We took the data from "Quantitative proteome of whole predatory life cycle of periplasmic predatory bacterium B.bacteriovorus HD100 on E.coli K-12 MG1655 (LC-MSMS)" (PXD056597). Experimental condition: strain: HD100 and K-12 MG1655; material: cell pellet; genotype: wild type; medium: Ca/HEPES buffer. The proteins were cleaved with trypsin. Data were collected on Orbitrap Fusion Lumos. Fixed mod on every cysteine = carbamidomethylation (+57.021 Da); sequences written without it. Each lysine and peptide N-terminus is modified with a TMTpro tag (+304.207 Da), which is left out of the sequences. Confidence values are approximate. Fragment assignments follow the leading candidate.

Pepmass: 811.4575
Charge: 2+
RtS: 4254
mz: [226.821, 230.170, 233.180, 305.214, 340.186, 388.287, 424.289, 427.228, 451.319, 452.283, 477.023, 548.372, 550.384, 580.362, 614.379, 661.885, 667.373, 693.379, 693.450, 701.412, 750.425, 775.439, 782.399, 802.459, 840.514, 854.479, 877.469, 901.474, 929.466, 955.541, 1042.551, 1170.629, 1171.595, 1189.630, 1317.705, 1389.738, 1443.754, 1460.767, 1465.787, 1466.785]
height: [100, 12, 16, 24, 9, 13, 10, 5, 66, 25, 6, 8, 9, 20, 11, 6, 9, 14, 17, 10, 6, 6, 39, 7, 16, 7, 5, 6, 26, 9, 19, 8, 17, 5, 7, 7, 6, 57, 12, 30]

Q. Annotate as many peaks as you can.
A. 451.32 [y1], 580.36 [y2], 693.45 [y3], 840.51 [y4], 955.54 [y5], 1170.63 [y7], 452.28 [b1], 667.37 [b3], 782.40 [b4], 929.47 [b5], 1042.55 [b6], 1171.60 [b7], 424.29 [a1], 901.47 [a5], 802.46 [p-H2O(2+)], 305.21 [tag ion]

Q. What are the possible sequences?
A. FSQDFIEK (prob. 99%)

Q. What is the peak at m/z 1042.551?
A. That peak, m/z 1042.551, is b6: the first 6 residues (FSQDFI), charge 1+.